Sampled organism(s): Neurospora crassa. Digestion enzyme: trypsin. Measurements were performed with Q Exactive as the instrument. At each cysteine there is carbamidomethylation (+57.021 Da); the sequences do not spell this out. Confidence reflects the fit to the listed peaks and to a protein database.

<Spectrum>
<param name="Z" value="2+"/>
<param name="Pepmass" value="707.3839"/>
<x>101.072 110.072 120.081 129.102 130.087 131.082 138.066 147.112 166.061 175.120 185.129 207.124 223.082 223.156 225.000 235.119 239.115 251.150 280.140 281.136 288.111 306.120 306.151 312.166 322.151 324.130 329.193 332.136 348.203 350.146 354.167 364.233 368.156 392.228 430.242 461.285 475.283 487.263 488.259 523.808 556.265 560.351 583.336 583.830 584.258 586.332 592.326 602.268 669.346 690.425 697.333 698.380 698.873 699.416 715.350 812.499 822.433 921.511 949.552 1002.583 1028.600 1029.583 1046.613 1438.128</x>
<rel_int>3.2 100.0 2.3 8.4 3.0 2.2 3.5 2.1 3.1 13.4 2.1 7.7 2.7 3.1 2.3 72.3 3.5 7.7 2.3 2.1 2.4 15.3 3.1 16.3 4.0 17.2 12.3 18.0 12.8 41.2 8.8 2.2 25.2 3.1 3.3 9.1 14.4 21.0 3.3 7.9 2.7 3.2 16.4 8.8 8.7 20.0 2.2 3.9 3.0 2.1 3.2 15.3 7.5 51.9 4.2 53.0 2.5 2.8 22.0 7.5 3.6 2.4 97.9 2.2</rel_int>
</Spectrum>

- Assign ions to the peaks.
  * 175.12 = y1 +R
* 329.19 = y3 +PG
* 430.24 = y4 +T
* 487.26 = y5 +G
* 586.33 = y6 +V
* 699.42 = y7 +I
* 812.50 = y8 +I
* 949.55 = y9 +H
* 475.28 = y9(2+)
* 1046.61 = y10 +P
* 523.81 = y10(2+)
* 368.16 = b3 +ETH
* 602.27 = b5 +PH
* 715.35 = b6 +I
* 312.17 = y3-NH3
* 1028.60 = y10-H2O
* 1029.58 = y10-NH3
* 583.34 = y11-H2O(2+)
* 583.83 = y11-NH3(2+)
* 350.15 = b3-H2O
* 584.26 = b5-H2O
* 698.38 = prec-H2O(2+)
* 698.87 = prec-NH3(2+)
* 207.12 = int HP-CO
* 223.16 = int HI-CO
* 235.12 = int HP
* 239.12 = int TH
* 251.15 = int HI
* 348.20 = int PHI
* 364.23 = int HII
* 461.29 = int PHII
* 110.07 = immonium H

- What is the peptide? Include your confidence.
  {"ETHPHIIVGTPGR": "99%"}

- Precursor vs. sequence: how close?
  The calculated m/z comes out at 707.3835, for an error of +0.6 ppm.

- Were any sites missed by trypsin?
  None present.